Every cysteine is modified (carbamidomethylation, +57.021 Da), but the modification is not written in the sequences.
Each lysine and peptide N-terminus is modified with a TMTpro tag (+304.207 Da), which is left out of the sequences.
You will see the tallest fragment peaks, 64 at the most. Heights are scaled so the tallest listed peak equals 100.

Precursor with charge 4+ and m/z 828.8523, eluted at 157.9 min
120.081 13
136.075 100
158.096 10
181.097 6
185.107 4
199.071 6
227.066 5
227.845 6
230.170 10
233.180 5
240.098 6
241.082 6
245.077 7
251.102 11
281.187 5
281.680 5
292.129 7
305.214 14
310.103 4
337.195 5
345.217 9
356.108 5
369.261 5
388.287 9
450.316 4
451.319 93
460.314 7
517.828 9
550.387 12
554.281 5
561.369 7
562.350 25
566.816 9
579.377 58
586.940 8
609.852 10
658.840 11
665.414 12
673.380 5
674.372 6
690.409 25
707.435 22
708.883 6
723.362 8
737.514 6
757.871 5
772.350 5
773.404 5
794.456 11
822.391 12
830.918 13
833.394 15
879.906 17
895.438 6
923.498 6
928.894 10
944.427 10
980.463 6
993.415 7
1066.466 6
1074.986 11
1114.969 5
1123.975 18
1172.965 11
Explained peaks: y1 +K 451.32 | y2 +Q 579.38 | y3 +Q 707.44 | b1 +K 737.51 | b1 2+ 369.26 | b4 2+ +S(+79.97)LD 566.82 | b7 2+ +S(+79.97)DE 772.35 | y2-H2O 561.37 | y2-NH3 562.35 | y2-NH3 2+ 281.68 | y3-NH3 690.41 | b3-H3PO4 2+ 460.31 | b4-H3PO4 2+ 517.83 | b6-H3PO4 2+ 658.84 | b7-H3PO4 2+ 723.36 | b10-H3PO4 2+ 928.89 | b11-H3PO4 2+ 993.42 | b14-H3PO4 2+ 1172.97 | DE-H2O internal 227.07 | DE internal 245.08 | YQ internal 292.13 | imm Y 136.08 | intact tag 305.21
Proposed peptide: KS(+79.97)LDS(+79.97)DES(+79.97)EDEEDDYQQK 0.95
Elemental formula: C110[13C]21H208N25[15N]6O61P3
Error: -2.0 ppm
Explained intensity: 58%
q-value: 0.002
Protein match: 28 kDa heat- and acid-stable phosphoprotein (PDAP1, Q13442)
Protein's organism: Homo sapiens

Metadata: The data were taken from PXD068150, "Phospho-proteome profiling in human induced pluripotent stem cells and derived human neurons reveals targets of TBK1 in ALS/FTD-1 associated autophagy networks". Organism of origin: Homo sapiens. Sample details: method: TMTpro 18-plex, Orbitrap HCD MS2. Protein cleavage by trypsin. Fragment ions were generated by HCD.